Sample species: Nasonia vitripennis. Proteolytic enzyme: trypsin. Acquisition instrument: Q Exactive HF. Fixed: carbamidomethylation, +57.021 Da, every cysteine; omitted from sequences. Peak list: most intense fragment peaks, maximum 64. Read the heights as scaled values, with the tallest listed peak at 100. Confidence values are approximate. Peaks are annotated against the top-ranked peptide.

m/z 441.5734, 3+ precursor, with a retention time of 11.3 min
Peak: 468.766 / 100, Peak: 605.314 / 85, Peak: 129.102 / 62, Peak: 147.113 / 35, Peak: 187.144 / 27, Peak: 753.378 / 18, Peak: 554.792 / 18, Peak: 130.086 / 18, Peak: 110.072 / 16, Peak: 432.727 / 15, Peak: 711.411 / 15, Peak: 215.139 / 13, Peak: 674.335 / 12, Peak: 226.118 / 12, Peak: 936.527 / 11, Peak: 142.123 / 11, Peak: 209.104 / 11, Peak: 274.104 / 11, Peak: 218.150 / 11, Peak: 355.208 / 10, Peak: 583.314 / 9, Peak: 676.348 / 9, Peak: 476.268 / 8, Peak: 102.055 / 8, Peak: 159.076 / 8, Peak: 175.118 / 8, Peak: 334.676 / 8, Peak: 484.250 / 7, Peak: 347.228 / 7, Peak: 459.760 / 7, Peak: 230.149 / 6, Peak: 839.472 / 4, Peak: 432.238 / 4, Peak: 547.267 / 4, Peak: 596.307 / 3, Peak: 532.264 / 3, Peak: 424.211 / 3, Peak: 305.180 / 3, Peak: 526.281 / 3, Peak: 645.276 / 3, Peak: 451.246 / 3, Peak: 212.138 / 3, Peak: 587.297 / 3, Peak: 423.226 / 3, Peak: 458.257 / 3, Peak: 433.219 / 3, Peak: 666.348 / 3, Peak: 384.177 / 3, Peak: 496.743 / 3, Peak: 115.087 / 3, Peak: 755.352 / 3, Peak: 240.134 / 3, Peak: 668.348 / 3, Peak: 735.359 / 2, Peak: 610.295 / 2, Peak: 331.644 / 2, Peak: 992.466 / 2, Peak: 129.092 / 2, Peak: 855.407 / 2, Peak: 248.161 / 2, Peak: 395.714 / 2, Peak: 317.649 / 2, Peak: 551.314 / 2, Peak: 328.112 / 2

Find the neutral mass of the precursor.
From (m/z − 1.00728) × 3 we get 1321.698 Da.

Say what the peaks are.
468.77 y8^2 | 605.31 y11^2 | 129.10 y1-18 | 147.11 y1 | 187.14 a2 | 554.79 y10^2 | 130.09 y1-17 | 110.07 imm H | 711.41 y6 | 215.14 b2 | 226.12 int. PQ | 936.53 y8 | 209.10 int. HA | 274.10 int. TGD | 218.15 y2 | 355.21 y3 | 583.31 y5 | 102.06 imm E | 159.08 int. TG | 459.76 y8-18^2 | 596.31 y11-18^2 | 526.28 y9^2

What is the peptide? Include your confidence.
ITGDPQKVEHAK (prob. 99%)